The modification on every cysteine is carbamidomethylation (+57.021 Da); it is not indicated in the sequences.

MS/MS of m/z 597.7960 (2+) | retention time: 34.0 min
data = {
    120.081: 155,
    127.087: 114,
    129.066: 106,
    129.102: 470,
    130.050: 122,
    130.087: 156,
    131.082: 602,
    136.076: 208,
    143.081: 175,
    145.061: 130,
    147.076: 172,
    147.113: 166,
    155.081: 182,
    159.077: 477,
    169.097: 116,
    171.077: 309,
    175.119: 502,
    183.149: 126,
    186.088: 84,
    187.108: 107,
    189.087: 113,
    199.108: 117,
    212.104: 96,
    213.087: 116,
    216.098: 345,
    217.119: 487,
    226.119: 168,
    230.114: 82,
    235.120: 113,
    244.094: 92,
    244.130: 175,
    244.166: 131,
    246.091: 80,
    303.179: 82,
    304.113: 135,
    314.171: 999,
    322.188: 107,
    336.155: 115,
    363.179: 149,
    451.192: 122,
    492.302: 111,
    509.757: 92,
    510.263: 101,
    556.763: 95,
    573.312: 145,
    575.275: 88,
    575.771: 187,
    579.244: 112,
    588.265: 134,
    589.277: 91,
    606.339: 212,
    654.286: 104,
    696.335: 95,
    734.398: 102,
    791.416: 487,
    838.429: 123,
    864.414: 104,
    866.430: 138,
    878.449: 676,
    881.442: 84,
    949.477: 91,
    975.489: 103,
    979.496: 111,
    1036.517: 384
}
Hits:
1) SAGTSGQNGLFR (0.99)
Modifications: none
Formula: C49H79N17O18
Cleavages seen: 8 of 11
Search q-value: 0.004
Neutral mass: 1193.577 Da
Specificity: one end was not made by the enzyme
Assigned peaks:
m/z 120.081: imm(F)
m/z 131.082: a2
m/z 159.077: b2
m/z 175.119: y1
m/z 212.104: internal AGT-18
m/z 216.098: b3
m/z 230.114: internal AGT
m/z 322.188: y2
m/z 509.757: y10-18^2+
m/z 510.263: y10-18^2+ isotope
m/z 606.339: y5
m/z 734.398: y6
m/z 791.416: y7
m/z 878.449: y8
m/z 979.496: y9
m/z 1036.517: y10

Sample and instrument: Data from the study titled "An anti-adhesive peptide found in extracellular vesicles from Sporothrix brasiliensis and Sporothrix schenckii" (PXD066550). The origin of the sample is Sporothrix sp. Protease used: trypsin. Tandem mass spectra were obtained on Orbitrap Exploris 480 by means of HCD fragmentation.